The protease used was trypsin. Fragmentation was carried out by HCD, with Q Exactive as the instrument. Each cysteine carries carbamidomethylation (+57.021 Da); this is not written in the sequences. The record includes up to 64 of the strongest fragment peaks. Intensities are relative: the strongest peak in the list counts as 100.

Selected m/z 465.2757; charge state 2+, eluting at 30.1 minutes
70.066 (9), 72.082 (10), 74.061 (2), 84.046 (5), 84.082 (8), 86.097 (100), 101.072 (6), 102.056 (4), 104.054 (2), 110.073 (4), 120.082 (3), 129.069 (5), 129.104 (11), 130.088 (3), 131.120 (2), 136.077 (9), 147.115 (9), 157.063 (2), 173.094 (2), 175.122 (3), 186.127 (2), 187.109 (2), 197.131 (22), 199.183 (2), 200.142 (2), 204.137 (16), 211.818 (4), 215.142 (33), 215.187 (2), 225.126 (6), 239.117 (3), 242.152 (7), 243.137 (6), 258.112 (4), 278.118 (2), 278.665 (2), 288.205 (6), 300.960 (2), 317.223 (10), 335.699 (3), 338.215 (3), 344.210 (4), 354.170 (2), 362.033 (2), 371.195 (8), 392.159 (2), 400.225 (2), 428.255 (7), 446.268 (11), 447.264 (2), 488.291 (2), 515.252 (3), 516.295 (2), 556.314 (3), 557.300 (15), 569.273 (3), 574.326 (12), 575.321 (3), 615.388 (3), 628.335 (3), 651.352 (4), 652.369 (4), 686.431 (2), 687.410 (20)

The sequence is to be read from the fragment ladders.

The precursor m/z of 465.2757 at charge 2+ translates to a neutral mass of 928.537 Da.

y series, read from the C-terminus, starting from water plus a proton (19.018):
y1 147.115: +128.097 = K
y2 204.137: +57.022 = G
y3 317.223: +113.086 = L/I
y4 446.268: +129.045 = E
y5 574.326: +128.058 = Q
y6 687.410: +113.084 = L/I
Final y -> MH+: 242.13 = tentatively E + L/I, or K + N, order unknown

Result: {242.13}LQELGK, incomplete where a mass is shown. Any L could be I.

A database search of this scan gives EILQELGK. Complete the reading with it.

242.13 Da is EI, whose residues add up to 242.127.
Calculated mass 928.523 Da; observed 928.537 Da.

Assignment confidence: 99%
Interpreted peaks: 147.115 y1, 204.137 y2, 317.223 y3, 446.268 y4, 574.326 y5, 687.410 y6, 344.210 y6^2, 243.137 b2, 129.104 y1-18, 130.088 y1-17, 186.127 y2-18, 187.109 y2-17, 428.255 y4-18, 556.314 y5-18, 557.300 y5-17, 278.665 y5-18^2, 335.699 y6-17^2, 225.126 b2-18, 338.215 b3-18, 102.056 a1, 215.142 a2, 242.152 LQ internal, 258.112 QE internal, 371.195 LQE internal, 84.046 immonium E-18, 84.082 immonium K-17, 86.097 immonium L/I, 101.072 immonium Q